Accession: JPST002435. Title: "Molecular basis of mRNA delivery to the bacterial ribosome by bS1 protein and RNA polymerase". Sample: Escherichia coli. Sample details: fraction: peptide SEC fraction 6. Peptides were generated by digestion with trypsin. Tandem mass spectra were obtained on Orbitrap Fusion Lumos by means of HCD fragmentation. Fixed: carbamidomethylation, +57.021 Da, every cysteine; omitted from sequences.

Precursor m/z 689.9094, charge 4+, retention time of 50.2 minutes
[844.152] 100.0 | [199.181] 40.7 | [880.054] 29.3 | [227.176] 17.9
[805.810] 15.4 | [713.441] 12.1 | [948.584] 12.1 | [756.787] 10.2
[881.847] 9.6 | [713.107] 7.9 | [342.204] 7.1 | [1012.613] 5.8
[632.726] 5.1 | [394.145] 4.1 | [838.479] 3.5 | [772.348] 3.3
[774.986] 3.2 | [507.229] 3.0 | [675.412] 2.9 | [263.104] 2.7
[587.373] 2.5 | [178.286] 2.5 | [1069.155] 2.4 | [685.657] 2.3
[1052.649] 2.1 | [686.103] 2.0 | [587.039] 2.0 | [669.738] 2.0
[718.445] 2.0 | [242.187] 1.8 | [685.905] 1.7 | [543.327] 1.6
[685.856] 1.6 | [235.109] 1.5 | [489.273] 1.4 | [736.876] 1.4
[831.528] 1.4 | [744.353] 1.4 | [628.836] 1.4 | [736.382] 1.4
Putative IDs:
1. LIDFMLQHPILINRPIVVTPLGTR | confident
Formula: C128H214N34O31S
Precursor mass error: +5.4 ppm
Matched intensity: 93%
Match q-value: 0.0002
Order not shown by the fragments: I12-R14, P15-T19, P20-R24
Peaks accounted for:
[844.152] 100.0 y22^3+ | [199.181] 40.7 a2 | [880.054] 29.3 y16^2+ | [227.176] 17.9 b2
[805.810] 15.4 y21^3+ | [713.441] 12.1 y19^3+ M+1 | [948.584] 12.1 y17^2+ | [756.787] 10.2 y20^3+
[881.847] 9.6 y23^3+ | [713.107] 7.9 y19^3+ | [342.204] 7.1 b3 | [1012.613] 5.8 y18^2+
[632.726] 5.1 y17^3+ | [394.145] 4.1 internal-DFM | [838.479] 3.5 n/a | [772.348] 3.3 n/a
[774.986] 3.2 y14^2+ | [507.229] 3.0 internal-IDFM | [675.412] 2.9 y18^3+ | [263.104] 2.7 internal-DF
[587.373] 2.5 y16^3+ M+1 | [178.286] 2.5 n/a | [1069.155] 2.4 y19^2+ | [685.657] 2.3 parent-NH3^4+
[1052.649] 2.1 y10 | [686.103] 2.0 n/a | [587.039] 2.0 y16^3+ | [669.738] 2.0 n/a
[718.445] 2.0 y13^2+ | [242.187] 1.8 n/a | [685.905] 1.7 parent-NH3^4+ M+1 | [543.327] 1.6 y5
[685.856] 1.6 n/a | [235.109] 1.5 internal-DF-CO | [489.273] 1.4 b4 | [736.876] 1.4 n/a
[831.528] 1.4 y15^2+ | [744.353] 1.4 n/a | [628.836] 1.4 n/a | [736.382] 1.4 n/a